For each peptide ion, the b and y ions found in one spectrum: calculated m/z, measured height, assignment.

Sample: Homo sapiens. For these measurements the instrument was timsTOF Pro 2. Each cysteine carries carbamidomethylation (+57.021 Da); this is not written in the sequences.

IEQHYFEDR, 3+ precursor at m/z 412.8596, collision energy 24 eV
290.146=61 y(2)+
409.695=39 b(6)++
419.188=71 y(3)+
433.693=62 y(6)++
497.723=77 y(7)++
508.251=19 b(4)+
562.244=54 y(8)++
566.257=45 y(4)+
729.320=100 y(5)+
866.379=36 y(6)+

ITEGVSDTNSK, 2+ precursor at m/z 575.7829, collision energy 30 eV
215.139=82 b(2)+
234.145=64 y(2)+
344.182=59 b(3)+
401.203=100 b(4)+
449.235=85 y(4)+
500.271=100 b(5)+
564.262=85 y(5)+
651.294=75 y(6)+
750.363=27 y(7)+
807.384=78 y(8)+
936.427=45 y(9)+
1004.453=37 b(10)+
1037.475=40 y(10)+